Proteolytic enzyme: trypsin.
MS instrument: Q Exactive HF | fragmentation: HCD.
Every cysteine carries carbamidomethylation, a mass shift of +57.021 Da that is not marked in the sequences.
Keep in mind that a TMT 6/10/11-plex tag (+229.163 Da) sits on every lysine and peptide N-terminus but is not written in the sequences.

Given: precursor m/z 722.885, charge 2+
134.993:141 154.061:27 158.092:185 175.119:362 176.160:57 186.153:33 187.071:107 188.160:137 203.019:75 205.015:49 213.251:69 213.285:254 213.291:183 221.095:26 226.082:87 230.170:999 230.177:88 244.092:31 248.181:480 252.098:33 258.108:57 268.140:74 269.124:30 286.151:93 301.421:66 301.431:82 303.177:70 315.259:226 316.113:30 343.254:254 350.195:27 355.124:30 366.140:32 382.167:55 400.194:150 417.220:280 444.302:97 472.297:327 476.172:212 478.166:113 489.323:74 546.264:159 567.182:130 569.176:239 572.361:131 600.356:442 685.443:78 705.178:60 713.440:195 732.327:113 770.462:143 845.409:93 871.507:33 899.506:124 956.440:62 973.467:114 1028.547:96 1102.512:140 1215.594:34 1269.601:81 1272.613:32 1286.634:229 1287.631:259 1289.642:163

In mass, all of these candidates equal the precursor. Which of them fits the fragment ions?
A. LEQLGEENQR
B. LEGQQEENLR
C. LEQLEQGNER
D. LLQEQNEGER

Candidate A. Compare the matched b and y ions: 15 for A, 5 for B, 9 for C and 5 for D.

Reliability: 99%
What each peak is:
230.170 → tag ion
600.356 → b3
175.119 → y1
472.297 → b2
417.220 → y3
343.254 → b1
315.259 → a1
713.440 → b4
158.092 → y1-NH3
546.264 → y4
400.194 → y3-NH3
770.462 → b5
1102.512 → y9
572.361 → a3
899.506 → b6
973.467 → y8
732.327 → y6
187.071 → int. GE
444.302 → a2
1028.547 → b7
845.409 → y7
286.151 → y2-NH3
226.082 → int. EN-H2O
685.443 → a4
303.177 → y2
956.440 → y8-NH3
258.108 → int. EQ
871.507 → a6
244.092 → int. EN
316.113 → int. GEE